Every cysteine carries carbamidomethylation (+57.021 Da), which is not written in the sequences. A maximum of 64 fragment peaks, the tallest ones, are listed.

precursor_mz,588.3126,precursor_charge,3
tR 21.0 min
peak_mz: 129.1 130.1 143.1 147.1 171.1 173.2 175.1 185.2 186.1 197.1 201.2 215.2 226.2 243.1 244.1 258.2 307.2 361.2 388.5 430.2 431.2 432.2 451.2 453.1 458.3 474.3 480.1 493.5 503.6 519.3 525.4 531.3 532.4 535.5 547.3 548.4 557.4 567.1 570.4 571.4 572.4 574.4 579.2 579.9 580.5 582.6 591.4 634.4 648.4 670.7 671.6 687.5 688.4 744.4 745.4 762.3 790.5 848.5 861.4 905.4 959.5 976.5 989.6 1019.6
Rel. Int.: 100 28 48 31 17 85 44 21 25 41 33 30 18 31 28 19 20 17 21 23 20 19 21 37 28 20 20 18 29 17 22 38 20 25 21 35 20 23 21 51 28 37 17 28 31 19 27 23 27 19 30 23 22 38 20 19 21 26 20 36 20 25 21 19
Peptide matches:
* TALHHAIDAGKIEVCK, probability 0.99
Modified residues: only the fixed ones
Chemical formula: C76H127N23O23S
Calculated monoisotopic mass: 1761.9196 Da
Precursor mass error: -2.0 ppm
Explained intensity: 28%
Bond coverage: 7 of 15
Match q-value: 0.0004
Source protein: Myotrophin (A0A913YBT8)
Position in protein: 36-51
Residues whose order the peaks leave open: T1-A2, L3-A6, A9-K11, I12-V14
Marked peaks:
m/z 129.1: y1-H2O
m/z 147.1: y1
m/z 173.2: b2
m/z 258.2: a3
m/z 307.2: y2
m/z 430.2: b8 2+
m/z 453.1: y8 2+
m/z 531.3: y14 3+
m/z 567.1: y10 2+
m/z 582.6: precursor-H2O 3+
m/z 648.4: y5
m/z 744.4: b7
m/z 745.4: b7 isotope
m/z 1019.6: y9

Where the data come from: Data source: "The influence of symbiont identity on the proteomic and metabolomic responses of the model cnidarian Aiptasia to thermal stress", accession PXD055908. Sample: Exaiptasia diaphana. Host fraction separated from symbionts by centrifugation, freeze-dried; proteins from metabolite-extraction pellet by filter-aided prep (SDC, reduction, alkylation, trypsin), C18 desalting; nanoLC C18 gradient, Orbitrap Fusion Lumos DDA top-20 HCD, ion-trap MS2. Recorded for this sample: material: host tissue fraction (symbionts removed). Protease: trypsin. Peptides were fragmented with HCD and the spectra were recorded on Orbitrap Fusion Lumos. Fragments were measured at unit resolution, so match them within 0.5 m/z.